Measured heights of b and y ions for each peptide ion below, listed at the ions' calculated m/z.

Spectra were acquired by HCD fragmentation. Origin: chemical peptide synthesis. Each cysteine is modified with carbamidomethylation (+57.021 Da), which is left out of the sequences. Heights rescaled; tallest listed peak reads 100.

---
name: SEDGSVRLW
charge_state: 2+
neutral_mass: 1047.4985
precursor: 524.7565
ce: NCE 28
mz: [205.10, 217.08, 318.18, 332.11, 389.13, 474.28, 573.35, 660.38, 717.40, 731.33, 832.43, 844.42, 961.47]
rel: [9, 45, 3, 11, 1, 10, 12, 9, 34, 5, 100, 10, 1]
assignment: ["y1", "b2", "y2", "b3", "b4", "y3", "y4", "y5", "y6", "b7", "y7", "b8", "y8"]

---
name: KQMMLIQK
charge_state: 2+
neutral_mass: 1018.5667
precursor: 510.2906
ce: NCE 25
mz: [147.11, 257.16, 275.17, 373.21, 388.20, 388.26, 437.24, 446.24, 519.24, 632.33, 745.41, 763.42, 873.47, 891.48]
rel: [32, 23, 26, 2, 7, 17, 12, 6, 7, 22, 43, 88, 31, 100]
assignment: ["y1", "b2", "y2", "b6(2+)", "b3", "y3", "b7(2+)", "y7(2+)", "b4", "b5", "b6", "y6", "b7", "y7"]

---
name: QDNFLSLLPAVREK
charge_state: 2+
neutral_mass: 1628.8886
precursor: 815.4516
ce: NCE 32
mz: [147.11, 244.09, 358.14, 432.26, 505.20, 531.32, 602.36, 618.29, 693.91, 699.41, 705.32, 742.40, 812.50, 818.40, 925.58, 1012.61, 1125.70, 1272.77, 1386.81, 1501.84]
rel: [3, 11, 15, 6, 12, 3, 2, 4, 2, 100, 2, 2, 37, 3, 24, 77, 32, 9, 7, 2]
assignment: ["y1", "b2", "b3", "y3", "b4", "y4", "y5", "b5", "y12(2+)", "y6", "b6", "b13(2+)", "y7", "b7", "y8", "y9", "y10", "y11", "y12", "y13"]

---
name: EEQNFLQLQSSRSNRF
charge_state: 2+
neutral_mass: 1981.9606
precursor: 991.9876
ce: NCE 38
mz: [166.09, 259.09, 322.19, 387.15, 436.23, 501.19, 523.26, 648.26, 668.36, 741.89, 761.35, 774.38, 798.92, 862.95, 909.45, 927.47, 981.49, 1222.63, 1460.71]
rel: [12, 48, 28, 76, 24, 76, 56, 84, 40, 28, 20, 24, 24, 68, 100, 40, 16, 20, 12]
assignment: ["y1", "b2", "y2", "b3", "y3", "b4", "y4", "b5", "y11(2+)", "y12(2+)", "b6", "b13(2+)", "y13(2+)", "y14(2+)", "b15(2+)", "y15(2+)", "y8", "y10", "b12"]

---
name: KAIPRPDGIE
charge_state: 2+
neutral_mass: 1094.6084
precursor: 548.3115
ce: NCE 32
mz: [148.06, 200.14, 313.22, 389.73, 418.24, 474.78, 530.25, 566.38, 686.35, 778.46, 783.40, 835.48, 896.48, 948.56, 967.52]
rel: [8, 9, 14, 3, 2, 6, 3, 1, 1, 4, 100, 6, 28, 5, 45]
assignment: ["y1", "b2", "b3", "b7(2+)", "b8(2+)", "b9(2+)", "y5", "b5", "y6", "b7", "y7", "b8", "y8", "b9", "y9"]

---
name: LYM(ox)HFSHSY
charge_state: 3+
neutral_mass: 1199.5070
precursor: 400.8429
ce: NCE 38
mz: [182.08, 247.11, 269.11, 277.15, 389.17, 406.17, 462.69, 493.20, 510.22, 640.27, 777.33, 924.37]
rel: [100, 75, 69, 6, 34, 46, 7, 36, 4, 33, 22, 2]
assignment: ["y1", "y4(2+)", "y2", "b2", "y6(2+)", "y3", "y7(2+)", "y4", "b8(2+)", "y5", "y6", "y7"]

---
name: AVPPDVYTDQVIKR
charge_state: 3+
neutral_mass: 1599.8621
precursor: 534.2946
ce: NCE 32
mz: [171.11, 175.12, 208.65, 258.19, 303.21, 322.22, 379.73, 416.30, 430.25, 511.79, 515.37, 561.32, 618.83, 643.42, 667.36, 715.89, 758.45, 859.50, 1022.56, 1121.63, 1236.66, 1333.71]
rel: [11, 10, 2, 1, 8, 5, 2, 22, 2, 4, 13, 8, 10, 12, 58, 100, 8, 10, 12, 4, 3, 3]
assignment: ["b2", "y1", "y3(2+)", "y4(2+)", "y2", "y5(2+)", "y6(2+)", "y3", "y7(2+)", "y8(2+)", "y4", "y9(2+)", "y10(2+)", "y5", "y11(2+)", "y12(2+)", "y6", "y7", "y8", "y9", "y10", "y11"]

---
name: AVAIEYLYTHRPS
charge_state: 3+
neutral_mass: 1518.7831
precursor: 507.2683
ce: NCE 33
mz: [106.05, 171.11, 203.10, 242.15, 248.63, 299.16, 359.20, 380.69, 437.23, 496.26, 518.76, 583.29, 597.31, 639.83, 675.35, 724.88, 760.37, 873.46, 1036.52, 1165.56]
rel: [2, 82, 56, 24, 2, 4, 20, 14, 19, 33, 35, 37, 64, 25, 61, 2, 100, 47, 36, 31]
assignment: ["y1", "b2", "y2", "b3", "y4(2+)", "y5(2+)", "y3", "y6(2+)", "y7(2+)", "y4", "y8(2+)", "y9(2+)", "y5", "y10(2+)", "y11(2+)", "y12(2+)", "y6", "y7", "y8", "y9"]